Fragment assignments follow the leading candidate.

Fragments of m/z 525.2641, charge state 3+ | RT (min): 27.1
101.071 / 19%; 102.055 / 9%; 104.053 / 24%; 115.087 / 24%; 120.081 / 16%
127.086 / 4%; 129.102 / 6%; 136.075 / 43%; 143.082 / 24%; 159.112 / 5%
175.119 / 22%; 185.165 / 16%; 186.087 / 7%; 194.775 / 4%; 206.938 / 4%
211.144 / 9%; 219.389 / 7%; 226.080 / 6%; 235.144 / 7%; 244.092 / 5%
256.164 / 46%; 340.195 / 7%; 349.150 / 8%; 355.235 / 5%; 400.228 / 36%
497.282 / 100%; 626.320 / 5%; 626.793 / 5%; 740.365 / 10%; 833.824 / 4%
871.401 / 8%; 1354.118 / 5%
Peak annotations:
m/z 175.119: y1 +R
m/z 400.228: y4 +PGA
m/z 497.282: y5 +P
m/z 626.320: y6 +E
m/z 740.365: y7 +N
m/z 871.401: y8 +M
m/z 143.082: b2 +AA
m/z 256.164: b3 +L
m/z 355.235: b4 +V
m/z 115.087: a2
m/z 186.087: internal GQ
m/z 226.080: internal NE-H2O
m/z 244.092: internal NE
m/z 349.150: internal YGQ
m/z 101.071: imm. Q
m/z 102.055: imm. E
m/z 104.053: imm. M
m/z 136.075: imm. Y
Candidate: AALVYGQMNEPPGAR (confidence 99%)
Calculated monoisotopic mass: 1572.7719 Da; Mass error: -0.9 ppm; Explained intensity: 80%; Cleavages seen: 9 of 14; Order not shown by the fragments: Y5-Q7, P12-A14

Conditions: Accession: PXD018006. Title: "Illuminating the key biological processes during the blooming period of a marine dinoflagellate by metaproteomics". The sample analysed here came from Prorocentrum donghaiense. Sample conditions: material: cells (field phytoplankton); setting: coastal sea, dinoflagellate bloom area; extract: tryptic peptides, high-pH reversed-phase fraction. The digesting enzyme was trypsin. Fragmentation by HCD; spectra measured on Q Exactive HF.